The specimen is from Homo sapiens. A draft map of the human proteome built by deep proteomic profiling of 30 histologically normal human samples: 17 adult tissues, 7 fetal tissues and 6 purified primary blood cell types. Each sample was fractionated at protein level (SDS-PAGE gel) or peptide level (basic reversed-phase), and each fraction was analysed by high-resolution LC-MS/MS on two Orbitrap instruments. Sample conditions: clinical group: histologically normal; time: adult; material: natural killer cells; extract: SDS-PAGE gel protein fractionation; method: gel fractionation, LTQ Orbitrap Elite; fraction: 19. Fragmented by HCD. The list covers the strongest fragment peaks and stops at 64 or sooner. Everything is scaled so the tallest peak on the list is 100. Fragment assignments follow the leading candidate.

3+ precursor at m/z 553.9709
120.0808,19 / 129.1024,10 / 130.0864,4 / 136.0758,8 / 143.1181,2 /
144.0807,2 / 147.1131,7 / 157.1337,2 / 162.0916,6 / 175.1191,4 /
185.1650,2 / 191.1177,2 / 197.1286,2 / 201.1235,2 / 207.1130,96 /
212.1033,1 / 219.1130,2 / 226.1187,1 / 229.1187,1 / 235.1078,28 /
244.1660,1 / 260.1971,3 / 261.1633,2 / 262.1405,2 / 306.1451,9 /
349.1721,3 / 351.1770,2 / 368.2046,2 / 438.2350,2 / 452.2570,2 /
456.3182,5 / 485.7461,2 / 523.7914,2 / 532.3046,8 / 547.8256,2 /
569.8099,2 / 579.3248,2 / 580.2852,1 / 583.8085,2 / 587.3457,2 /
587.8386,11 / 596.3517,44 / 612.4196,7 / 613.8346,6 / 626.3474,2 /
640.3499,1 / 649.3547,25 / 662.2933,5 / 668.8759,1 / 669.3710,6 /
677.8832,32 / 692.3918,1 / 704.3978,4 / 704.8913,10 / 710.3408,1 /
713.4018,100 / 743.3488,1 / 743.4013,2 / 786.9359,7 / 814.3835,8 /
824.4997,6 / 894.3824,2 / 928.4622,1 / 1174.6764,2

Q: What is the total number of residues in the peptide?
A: 14 residues in total.

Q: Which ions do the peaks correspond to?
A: imm(F) = 120.0808; y1-H2O = 129.1024; y1-NH3 = 130.0864; imm(Y) = 136.0758; y1 = 147.1131; internal FA-CO = 191.1177; internal PV = 197.1286; a2 = 207.1130; internal PN = 212.1033; internal FA = 219.1130; b2 = 235.1078; y2 = 260.1971; b3 = 306.1451; internal PNR = 368.2046; y11(3+) = 452.2570; y4 = 456.3182; y9(2+) = 547.8256; internal PNRPD = 580.2852; y10-H2O(2+) = 587.3457; y10-NH3(2+) = 587.8386; y10(2+) = 596.3517; y5 = 612.4196; b6-H2O = 662.2933; y11-H2O(2+) = 668.8759; y11-NH3(2+) = 669.3710; y11(2+) = 677.8832; y12-H2O(2+) = 704.3978; y12-NH3(2+) = 704.8913; y12(2+) = 713.4018; y13(2+) = 786.9359; y7 = 824.4997; y10-NH3 = 1174.6764

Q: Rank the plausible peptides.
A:
#1 SFAYPNRPDRPVLK	firm